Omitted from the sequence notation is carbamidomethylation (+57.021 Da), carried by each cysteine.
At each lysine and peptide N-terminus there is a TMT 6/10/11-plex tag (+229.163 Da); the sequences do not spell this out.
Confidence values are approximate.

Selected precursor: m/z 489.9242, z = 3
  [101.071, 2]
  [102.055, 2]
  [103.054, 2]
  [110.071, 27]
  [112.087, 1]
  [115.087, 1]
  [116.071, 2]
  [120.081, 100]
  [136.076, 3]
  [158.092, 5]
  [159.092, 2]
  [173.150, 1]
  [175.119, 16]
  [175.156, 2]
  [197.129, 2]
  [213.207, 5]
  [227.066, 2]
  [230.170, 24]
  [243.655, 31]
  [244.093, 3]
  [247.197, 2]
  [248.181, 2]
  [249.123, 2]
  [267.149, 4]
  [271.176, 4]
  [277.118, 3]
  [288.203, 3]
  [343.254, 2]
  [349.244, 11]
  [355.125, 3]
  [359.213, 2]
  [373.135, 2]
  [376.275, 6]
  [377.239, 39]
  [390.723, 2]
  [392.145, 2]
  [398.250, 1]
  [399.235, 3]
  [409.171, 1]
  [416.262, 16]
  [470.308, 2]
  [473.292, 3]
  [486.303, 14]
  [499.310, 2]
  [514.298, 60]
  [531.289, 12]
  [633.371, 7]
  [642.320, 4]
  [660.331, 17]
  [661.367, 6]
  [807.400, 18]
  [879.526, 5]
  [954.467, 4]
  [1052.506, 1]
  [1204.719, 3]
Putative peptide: FHFFEDQLR
Match confidence: confident, 99%
Alternative assignments: n/a
Modifications: only the fixed ones | Calculated monoisotopic mass: 1466.7509 Da | Matched intensity: 83% | Protein match: OCIA domain-containing protein 2 (OCIAD2, Q56VL3) | Position in protein: 110-118 | Stretches of unproven order: none
Ion assignments:
- immonium Q, 101.07
- immonium E, 102.06
- immonium H, 110.07
- immonium R-NH3, 112.09
- immonium F, 120.08
- y1-NH3, 158.09
- y1, 175.12
- cleaved tag, 230.17
- int. DQ, 244.09
- int. FE-CO, 249.12
- y2-NH3, 271.18
- int. FE, 277.12
- y2, 288.20
- a1, 349.24
- int. EDQ-H2O, 355.13
- int. EDQ, 373.14
- b1, 377.24
- int. FED, 392.15
- y3-H2O, 398.25
- y3-NH3, 399.24
- y3, 416.26
- a2, 486.30
- b2, 514.30
- y4, 531.29
- a3, 633.37
- y5-H2O, 642.32
- y5, 660.33
- b3, 661.37
- y6, 807.40
- y7, 954.47
- b6, 1052.51

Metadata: Organism of origin: Homo sapiens. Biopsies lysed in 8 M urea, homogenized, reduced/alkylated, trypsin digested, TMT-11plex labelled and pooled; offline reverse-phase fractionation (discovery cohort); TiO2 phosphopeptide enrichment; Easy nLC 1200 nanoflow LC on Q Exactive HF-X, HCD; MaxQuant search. Conditions of this sample: material: esophageal biopsy; multiplexed: Barrett's esophagus, paired adjacent normal and non-Barrett's control biopsies. Proteolytic enzyme: trypsin. Acquisition was done on Q Exactive HF-X. Charge deconvolution was applied to those fragments whose charge was readable.